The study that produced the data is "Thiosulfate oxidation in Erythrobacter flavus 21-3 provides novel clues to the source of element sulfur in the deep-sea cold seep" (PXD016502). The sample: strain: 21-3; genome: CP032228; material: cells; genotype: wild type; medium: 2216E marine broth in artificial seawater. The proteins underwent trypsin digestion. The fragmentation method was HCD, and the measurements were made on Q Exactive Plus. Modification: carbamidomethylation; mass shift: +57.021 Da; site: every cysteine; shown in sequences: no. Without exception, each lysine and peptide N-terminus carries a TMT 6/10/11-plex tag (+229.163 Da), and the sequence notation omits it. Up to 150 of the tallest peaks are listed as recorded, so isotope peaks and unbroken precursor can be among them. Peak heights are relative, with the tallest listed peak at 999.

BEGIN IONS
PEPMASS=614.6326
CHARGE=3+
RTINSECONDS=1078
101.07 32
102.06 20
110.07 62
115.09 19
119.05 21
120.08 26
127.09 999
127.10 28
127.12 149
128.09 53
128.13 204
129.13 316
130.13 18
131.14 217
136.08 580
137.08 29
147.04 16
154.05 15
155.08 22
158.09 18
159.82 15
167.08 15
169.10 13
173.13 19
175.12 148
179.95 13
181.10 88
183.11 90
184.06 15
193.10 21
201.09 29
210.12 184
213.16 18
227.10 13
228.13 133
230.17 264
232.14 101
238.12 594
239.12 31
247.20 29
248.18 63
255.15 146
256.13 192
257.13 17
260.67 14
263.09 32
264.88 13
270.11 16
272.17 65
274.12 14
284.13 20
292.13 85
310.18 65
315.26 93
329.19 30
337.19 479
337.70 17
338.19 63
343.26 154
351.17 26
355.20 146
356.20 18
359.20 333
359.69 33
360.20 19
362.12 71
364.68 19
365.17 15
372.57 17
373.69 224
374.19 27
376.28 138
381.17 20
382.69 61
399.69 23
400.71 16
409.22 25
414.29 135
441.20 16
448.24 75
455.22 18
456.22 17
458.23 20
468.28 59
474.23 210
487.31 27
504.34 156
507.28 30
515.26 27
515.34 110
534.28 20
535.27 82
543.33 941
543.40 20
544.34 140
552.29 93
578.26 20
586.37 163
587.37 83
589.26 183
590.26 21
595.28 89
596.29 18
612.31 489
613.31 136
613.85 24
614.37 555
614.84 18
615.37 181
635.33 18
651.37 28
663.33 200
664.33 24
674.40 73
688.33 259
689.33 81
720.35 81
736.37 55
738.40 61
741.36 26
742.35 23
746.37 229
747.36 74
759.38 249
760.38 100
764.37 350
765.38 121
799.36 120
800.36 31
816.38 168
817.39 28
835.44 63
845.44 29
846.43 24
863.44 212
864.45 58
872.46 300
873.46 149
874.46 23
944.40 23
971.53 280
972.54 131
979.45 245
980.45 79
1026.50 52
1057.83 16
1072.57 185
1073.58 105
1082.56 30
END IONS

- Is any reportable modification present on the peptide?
  Yes (dioxidation on W1).

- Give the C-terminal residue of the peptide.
  R = arginine.

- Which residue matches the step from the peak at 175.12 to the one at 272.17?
  With a residue mass of 97.05, proline (P) matches the gap of 97.05.

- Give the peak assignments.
  imm Q (101.07), tag reporter (127.12), tag reporter (128.13), tag reporter (129.13), tag reporter (130.13), tag reporter (131.14), imm Y (136.08), imm Y M+1 (137.08), y1-NH3 (158.09), y1 (175.12), tag ion (230.17), y2-NH3 (255.15), y2 (272.17), y3 (359.20), y7-H2O++ (399.69), b1 (448.24), y4-H2O (456.22), y4 (474.23), a2 (507.28), b2 (535.27), y5 (589.26), y5 M+1 (590.26), a3 (635.33), b3 (663.33), b3 M+1 (664.33), y6 (688.33), y6 M+1 (689.33), b4-H2O (746.37), b4-H2O M+1 (747.36), b4 (764.37), y7-NH3 (799.36), y7-NH3 M+1 (800.36), y7 (816.38), y7 M+1 (817.39), b5-H2O (845.44), b5 (863.44), b5 M+1 (864.45), y8 (979.45), y8 M+1 (980.45), b6 (1026.50)

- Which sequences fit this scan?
  W[Dioxidation]SQTVYQVDDSPR
Confidence in the match: good, 90%
Could also be: none found

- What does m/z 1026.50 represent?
  The peak at m/z 1026.50 is b6: the first 6 residues (WSQTVY), charge 1+.